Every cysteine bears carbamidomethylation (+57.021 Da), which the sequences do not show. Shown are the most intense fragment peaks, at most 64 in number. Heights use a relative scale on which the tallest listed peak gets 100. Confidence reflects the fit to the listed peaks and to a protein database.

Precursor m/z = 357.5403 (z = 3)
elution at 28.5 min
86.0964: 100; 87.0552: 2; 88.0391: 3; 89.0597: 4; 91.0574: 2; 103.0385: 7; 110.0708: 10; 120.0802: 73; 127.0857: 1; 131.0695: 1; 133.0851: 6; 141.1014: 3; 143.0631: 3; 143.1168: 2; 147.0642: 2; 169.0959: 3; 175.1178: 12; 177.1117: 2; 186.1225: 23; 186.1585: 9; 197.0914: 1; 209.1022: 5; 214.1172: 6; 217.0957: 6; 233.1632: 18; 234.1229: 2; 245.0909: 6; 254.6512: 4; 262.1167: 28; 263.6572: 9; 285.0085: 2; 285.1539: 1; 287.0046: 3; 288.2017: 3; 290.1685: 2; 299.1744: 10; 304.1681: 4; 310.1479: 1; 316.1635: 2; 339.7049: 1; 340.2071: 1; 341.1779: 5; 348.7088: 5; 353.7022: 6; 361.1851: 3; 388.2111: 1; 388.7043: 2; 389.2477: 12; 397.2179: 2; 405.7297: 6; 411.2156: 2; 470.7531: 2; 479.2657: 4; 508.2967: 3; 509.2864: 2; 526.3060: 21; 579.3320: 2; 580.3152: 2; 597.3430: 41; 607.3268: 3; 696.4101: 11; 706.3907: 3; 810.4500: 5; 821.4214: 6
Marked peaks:
m/z 175.1178: y1 +R
m/z 288.2017: y2 +L
m/z 389.2477: y3 +T
m/z 526.3060: y4 +H
m/z 263.6572: y4^2
m/z 597.3430: y5 +A
m/z 299.1744: y5^2
m/z 696.4101: y6 +V
m/z 348.7088: y6^2
m/z 810.4500: y7 +N
m/z 405.7297: y7^2
m/z 479.2657: y8^2 +F
m/z 186.1225: y3-H2O^2
m/z 508.2967: y4-H2O
m/z 254.6512: y4-H2O^2
m/z 579.3320: y5-H2O
m/z 580.3152: y5-NH3
m/z 290.1685: y5-H2O^2
m/z 339.7049: y6-H2O^2
m/z 397.2179: y7-NH3^2
m/z 470.7531: y8-NH3^2
m/z 233.1632: a2
m/z 209.1022: int AH
m/z 214.1172: int NV
m/z 234.1229: int FN-CO
m/z 262.1167: int FN
m/z 285.1539: int NVA
m/z 310.1479: int AHT
m/z 361.1851: int FNV
m/z 86.0964: imm. L/I
m/z 87.0552: imm. N
m/z 110.0708: imm. H
m/z 120.0802: imm. F
Suggested sequence: LFNVAHTLR (prob. 0.99)
Modifications: none
Elemental formula: C49H79N15O12
Calculated monoisotopic mass: 1069.6033 Da
Error: -3.9 ppm
Backbone bonds with an ion: 8 of 8
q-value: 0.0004
Organism: Homo sapiens
Termini: one end was not made by the enzyme
Order not shown by the fragments: none

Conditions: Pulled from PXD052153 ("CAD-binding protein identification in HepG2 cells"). Sample: Homo sapiens. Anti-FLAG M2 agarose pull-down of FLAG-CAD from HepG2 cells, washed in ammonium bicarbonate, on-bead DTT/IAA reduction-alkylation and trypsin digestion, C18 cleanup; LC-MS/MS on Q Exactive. The sample: strain: HepG2; material: cell lysate; genotype: stable expression of FLAG-tagged CAD; treatment: pull-down with bait FLAG-CAD; extract: anti-FLAG M2 affinity purification, on-bead tryptic digest. Cleaved with trypsin. Measured on Q Exactive (HCD).